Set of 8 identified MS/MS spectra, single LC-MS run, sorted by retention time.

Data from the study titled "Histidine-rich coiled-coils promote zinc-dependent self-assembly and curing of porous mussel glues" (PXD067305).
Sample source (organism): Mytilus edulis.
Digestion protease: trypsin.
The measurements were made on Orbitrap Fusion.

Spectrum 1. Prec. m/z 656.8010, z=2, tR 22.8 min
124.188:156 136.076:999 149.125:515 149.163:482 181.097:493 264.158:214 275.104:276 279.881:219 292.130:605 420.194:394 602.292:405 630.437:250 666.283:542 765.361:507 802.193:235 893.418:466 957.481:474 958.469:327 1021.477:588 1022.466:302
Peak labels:
- 666.283: y5
- 765.361: y6
- 893.418: y7
- 1021.477: y8
- 292.130: b2
- 420.194: b3
- 602.292: y5-CH4SO
- 957.481: y8-CH4SO
- 275.104: b2-NH3
- 136.076: imm Y
Possible identities:
1. YQQQVSEM[+15.9949]QR	good, 90%

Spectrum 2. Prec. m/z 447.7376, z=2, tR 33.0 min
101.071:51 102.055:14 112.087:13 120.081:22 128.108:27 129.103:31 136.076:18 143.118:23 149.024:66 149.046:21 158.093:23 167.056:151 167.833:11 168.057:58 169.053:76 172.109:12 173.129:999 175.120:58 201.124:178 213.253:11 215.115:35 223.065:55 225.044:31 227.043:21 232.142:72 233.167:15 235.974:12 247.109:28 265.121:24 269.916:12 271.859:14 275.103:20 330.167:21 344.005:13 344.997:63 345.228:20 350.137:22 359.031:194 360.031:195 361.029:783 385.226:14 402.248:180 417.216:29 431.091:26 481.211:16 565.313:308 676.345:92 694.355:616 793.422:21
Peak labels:
- 175.120: y1
- 232.142: y2
- 345.228: y3
- 402.248: y4
- 565.313: y5
- 694.355: y6
- 793.422: y7
- 201.124: b2
- 330.167: b3
- 158.093: y1-NH3
- 215.115: y2-NH3
- 676.345: y6-H2O
- 173.129: a2
- 350.137: internal EYG
- 102.055: imm E
- 112.087: imm R-NH3
- 136.076: imm Y
Possible identities:
1. TVEYGIGR	firm, 99%

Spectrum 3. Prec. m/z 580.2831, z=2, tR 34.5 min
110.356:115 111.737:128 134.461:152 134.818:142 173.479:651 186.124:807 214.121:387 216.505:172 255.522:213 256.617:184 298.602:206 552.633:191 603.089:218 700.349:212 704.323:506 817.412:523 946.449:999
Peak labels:
- 704.323: y6
- 817.412: y7
- 946.449: y8
- 214.121: b2
- 186.124: a2
Possible identities:
1. NVELEGDVER	good, 90%

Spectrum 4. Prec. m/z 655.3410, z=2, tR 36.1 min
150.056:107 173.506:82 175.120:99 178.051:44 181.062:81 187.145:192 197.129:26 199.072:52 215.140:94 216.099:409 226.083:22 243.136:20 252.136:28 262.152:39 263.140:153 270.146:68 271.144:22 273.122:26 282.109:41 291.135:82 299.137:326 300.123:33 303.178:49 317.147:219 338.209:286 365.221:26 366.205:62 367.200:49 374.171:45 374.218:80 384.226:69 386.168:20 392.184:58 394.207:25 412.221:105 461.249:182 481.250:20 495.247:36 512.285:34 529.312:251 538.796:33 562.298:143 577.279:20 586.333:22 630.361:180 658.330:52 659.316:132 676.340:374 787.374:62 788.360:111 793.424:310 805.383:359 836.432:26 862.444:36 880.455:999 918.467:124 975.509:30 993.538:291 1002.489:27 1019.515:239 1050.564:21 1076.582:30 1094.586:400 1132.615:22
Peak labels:
- 175.120: y1
- 262.152: y2
- 529.312: y5
- 630.361: y6
- 793.424: y7
- 880.455: y8
- 993.538: y9
- 1094.586: y10
- 216.099: b2
- 317.147: b3
- 512.285: y5-NH3
- 862.444: y8-H2O
- 1076.582: y10-H2O
- 538.796: y10-H2O(2+)
- 199.072: b2-NH3
- 299.137: b3-H2O
- 300.123: b3-NH3
- 412.221: b4-H2O
- 187.145: internal TI-CO
- 197.129: internal TI-H2O
- 215.140: internal TI
- 252.136: internal TPA-H2O
- 270.146: internal TPA
Possible identities:
1. SQTISYTPAVSR	firm, 99%

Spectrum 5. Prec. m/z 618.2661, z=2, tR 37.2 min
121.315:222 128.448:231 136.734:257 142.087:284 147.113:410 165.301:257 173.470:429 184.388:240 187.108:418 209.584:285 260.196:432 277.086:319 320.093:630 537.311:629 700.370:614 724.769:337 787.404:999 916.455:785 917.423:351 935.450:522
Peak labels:
- 147.113: y1
- 260.196: y2
- 537.311: y4
- 700.370: y5
- 787.404: y6
- 916.455: y7
- 320.093: b3
- 277.086: internal M[+15.9949]E
Possible identities:
1. GDM[+15.9949]ESYYNLK	firm, 99%

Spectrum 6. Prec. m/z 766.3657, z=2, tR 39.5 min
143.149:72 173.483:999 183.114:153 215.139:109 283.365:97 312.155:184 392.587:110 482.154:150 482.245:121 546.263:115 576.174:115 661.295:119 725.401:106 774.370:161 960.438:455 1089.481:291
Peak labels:
- 546.263: y4
- 661.295: y5
- 774.370: y6
- 960.438: y8
- 1089.481: y9
- 183.114: b2-H2O
- 312.155: b3-H2O
Possible identities:
1. VTELEGELDNEQR	good, 90%

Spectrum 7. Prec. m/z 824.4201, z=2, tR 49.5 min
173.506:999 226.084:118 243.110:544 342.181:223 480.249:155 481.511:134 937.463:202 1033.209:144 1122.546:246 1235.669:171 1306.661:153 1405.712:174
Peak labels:
- 480.249: y4
- 937.463: y8
- 1122.546: y10
- 1306.661: y12
- 1405.712: y13
- 243.110: b2
- 342.181: b3
- 226.084: b2-NH3
Possible identities:
1. NQVALNAENTIFDAK	good, 90%

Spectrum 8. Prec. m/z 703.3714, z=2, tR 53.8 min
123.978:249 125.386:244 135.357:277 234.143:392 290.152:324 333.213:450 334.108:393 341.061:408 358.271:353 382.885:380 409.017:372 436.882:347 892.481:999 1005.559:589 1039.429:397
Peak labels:
- 234.143: y2
- 333.213: y3
- 892.481: y8
- 1005.559: y9
- 334.108: internal SDM
Possible identities:
1. SGGAQLLSDMIVSK	good, 90%